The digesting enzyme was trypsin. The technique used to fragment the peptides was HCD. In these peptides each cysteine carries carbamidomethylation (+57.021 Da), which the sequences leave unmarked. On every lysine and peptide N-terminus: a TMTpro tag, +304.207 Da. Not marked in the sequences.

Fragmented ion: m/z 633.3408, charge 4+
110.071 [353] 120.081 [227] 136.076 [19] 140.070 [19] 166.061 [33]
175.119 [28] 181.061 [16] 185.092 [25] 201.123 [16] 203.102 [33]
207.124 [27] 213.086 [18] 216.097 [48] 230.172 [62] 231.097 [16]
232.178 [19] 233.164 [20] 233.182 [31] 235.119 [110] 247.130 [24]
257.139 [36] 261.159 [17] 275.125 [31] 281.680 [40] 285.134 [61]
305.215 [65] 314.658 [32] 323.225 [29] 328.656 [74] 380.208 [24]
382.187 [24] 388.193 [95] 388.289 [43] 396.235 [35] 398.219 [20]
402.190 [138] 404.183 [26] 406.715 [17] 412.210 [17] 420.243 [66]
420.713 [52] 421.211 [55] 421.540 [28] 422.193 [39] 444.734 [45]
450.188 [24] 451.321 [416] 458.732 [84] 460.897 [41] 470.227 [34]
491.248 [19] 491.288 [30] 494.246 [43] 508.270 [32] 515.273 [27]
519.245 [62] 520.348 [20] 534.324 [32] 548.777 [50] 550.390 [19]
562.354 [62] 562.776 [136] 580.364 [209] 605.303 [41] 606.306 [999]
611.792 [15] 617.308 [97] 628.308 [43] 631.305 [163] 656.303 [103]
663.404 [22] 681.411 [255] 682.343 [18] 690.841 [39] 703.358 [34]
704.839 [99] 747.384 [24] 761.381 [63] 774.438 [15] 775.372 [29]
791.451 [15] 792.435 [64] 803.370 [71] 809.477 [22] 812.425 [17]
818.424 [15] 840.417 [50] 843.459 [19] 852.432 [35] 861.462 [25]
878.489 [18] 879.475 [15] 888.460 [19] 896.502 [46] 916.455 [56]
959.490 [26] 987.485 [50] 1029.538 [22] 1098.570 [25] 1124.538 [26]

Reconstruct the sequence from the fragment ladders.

At charge 4+, a precursor m/z of 633.3408 gives a neutral mass of 2529.334 Da.

y ions: C-terminus first, starting mass water plus a proton (19.018):
y1 451.321: +432.303 = K(+304.21)
y2 580.364: +129.043 = E
y3 681.411: +101.047 = T
y4 809.477: +128.066 = Q
y5 896.502: +87.025 = S
Gap from the last y ion to MH+: 1633.84 = unidentified residues

b ions read from the N-terminal end; the starting point is a proton (1.007):
b1 420.243: +419.236 = D with the terminal +304.21
b? 606.306: +186.063 = a gap, perhaps W, or A + D, or E + G
b? 703.358: +97.052 = P
b? 840.417: +137.059 = H
b? 987.485: +147.068 = F
b? 1124.538: +137.053 = H

From b 1124.538, y 896.502 and the neutral mass: 510.31 = unidentified residues

Sequence with mass gaps: D<gap 186.063>PHFH<gap 510.31>SQTEK.

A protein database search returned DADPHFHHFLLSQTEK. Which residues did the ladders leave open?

186.063 = AD (calculated 186.064)
510.31 = HFLL (calculated 510.295)
Whole peptide: calculated 2529.326 Da, measured 2529.334.

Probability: 99%
Peak identities: y1 451.321 | y2 580.364 | y3 681.411 | y4 809.477 | y5 896.502 | b1 420.243 | b3 606.306 | b4 703.358 | b5 840.417 | b5++ 420.713 | b6 987.485 | b6++ 494.246 | b7 1124.538 | b7++ 562.776 | b8++ 631.305 | b9++ 704.839 | b9+++ 470.227 | b10++ 761.381 | y2-H2O 562.354 | y2-H2O++ 281.680 | y3-H2O 663.404 | y4-H2O 791.451 | y4-NH3 792.435 | y4-H2O++ 396.235 | y5-H2O 878.489 | y5-NH3 879.475 | b12-H2O++ 852.432 | a5 812.425 | a6 959.490 | internal-DP-CO 185.092 | internal-LS 201.123 | internal-TE-CO 203.102 | internal-PH-CO 207.124 | internal-DP 213.086 | internal-SQ 216.097 | internal-TE 231.097 | internal-FL-CO 233.164 | internal-PH 235.119 | internal-HH-CO 247.130 | internal-HF-CO 257.139 | internal-FL 261.159 | internal-HH 275.125 | internal-HF 285.134 | internal-PHF 382.187 | internal-HFL 398.219 | internal-HFH 422.193 | internal-PHFH 519.245 | internal-PHFHH 656.303 | internal-PHFHHF 803.370 | immonium H 110.071 | immonium F 120.081 | cleaved tag 305.215 | b5++ isotope 421.211